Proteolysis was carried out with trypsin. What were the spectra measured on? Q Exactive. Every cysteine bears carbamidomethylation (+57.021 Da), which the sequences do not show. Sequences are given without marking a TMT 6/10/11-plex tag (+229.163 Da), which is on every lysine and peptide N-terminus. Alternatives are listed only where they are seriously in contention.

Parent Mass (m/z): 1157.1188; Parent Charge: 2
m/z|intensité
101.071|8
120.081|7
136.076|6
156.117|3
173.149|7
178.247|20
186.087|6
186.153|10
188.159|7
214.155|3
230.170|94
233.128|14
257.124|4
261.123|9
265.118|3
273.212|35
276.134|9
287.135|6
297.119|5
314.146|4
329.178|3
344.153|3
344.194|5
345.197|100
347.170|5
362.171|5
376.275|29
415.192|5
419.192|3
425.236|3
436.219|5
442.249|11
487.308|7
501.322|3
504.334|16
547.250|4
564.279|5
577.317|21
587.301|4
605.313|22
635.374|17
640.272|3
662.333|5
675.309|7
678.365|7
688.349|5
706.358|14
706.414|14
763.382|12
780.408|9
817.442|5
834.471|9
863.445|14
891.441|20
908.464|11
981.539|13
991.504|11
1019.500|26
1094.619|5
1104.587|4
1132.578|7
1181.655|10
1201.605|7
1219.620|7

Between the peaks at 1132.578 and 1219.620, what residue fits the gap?
Subtraction gives 87.042, which matches the residue mass of serine (S) (87.032).

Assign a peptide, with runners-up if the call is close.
{"DPYTGQQISLFQAMQK": "99%"}

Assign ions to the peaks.
101.071: imm Q; 120.081: imm F; 136.076: imm Y; 186.087: internal-GQ; 230.170: cleaved tag; 233.128: internal-PY-CO; 257.124: internal-QQ; 261.123: internal-PY; 265.118: internal-YT; 276.134: internal-FQ; 287.135: internal-TGQ; 314.146: internal-GQQ; 345.197: b1; 347.170: internal-FQA; 362.171: internal-PYT; 376.275: y1; 415.192: internal-TGQQ; 419.192: internal-PYTG; 442.249: b2; 487.308: y2-NH3; 504.334: y2; 547.250: internal-PYTGQ; 577.317: a3; 587.301: b3-H2O; 605.313: b3; 635.374: y3; 675.309: internal-PYTGQQ; 678.365: a4; 688.349: b4-H2O; 706.358: b4; 706.414: y4; 763.382: b5; 817.442: y5-NH3; 834.471: y5; 863.445: a6; 891.441: b6; 981.539: y6; 991.504: a7; 1019.500: b7; 1094.619: y7; 1104.587: a8; 1132.578: b8; 1181.655: y8; 1201.605: b9-H2O; 1219.620: b9